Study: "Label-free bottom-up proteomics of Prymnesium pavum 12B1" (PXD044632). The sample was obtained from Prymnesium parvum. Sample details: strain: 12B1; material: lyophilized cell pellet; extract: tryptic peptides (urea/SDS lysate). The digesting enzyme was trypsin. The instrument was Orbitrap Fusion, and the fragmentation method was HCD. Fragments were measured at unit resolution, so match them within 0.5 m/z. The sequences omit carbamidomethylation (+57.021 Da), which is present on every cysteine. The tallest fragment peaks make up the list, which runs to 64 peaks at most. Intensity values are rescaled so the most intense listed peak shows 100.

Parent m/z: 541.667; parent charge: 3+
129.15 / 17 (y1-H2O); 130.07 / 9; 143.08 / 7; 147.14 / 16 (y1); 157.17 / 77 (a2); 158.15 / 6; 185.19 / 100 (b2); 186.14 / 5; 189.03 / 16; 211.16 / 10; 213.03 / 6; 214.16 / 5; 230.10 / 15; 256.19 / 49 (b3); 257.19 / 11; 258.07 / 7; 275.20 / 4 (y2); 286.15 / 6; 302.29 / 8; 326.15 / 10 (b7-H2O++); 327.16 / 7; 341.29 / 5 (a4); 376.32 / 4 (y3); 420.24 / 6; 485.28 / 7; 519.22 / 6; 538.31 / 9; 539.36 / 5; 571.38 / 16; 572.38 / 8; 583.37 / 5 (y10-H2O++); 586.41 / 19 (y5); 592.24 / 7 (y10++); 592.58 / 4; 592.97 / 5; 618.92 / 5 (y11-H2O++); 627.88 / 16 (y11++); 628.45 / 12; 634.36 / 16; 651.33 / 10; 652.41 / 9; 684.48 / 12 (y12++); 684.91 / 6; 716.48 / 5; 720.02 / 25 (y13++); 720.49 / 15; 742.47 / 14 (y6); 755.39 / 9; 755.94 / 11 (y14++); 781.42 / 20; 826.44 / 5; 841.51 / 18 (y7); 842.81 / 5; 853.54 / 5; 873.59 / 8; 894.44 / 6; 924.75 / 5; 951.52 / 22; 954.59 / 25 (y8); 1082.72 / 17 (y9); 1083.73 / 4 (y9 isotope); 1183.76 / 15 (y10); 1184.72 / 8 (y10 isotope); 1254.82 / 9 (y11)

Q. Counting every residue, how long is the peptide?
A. Residue count: 15.

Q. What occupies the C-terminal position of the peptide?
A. K, lysine.

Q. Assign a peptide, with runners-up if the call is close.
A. IAALATQLVRPLTQK (near certain)

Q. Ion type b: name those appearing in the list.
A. b2 and b3.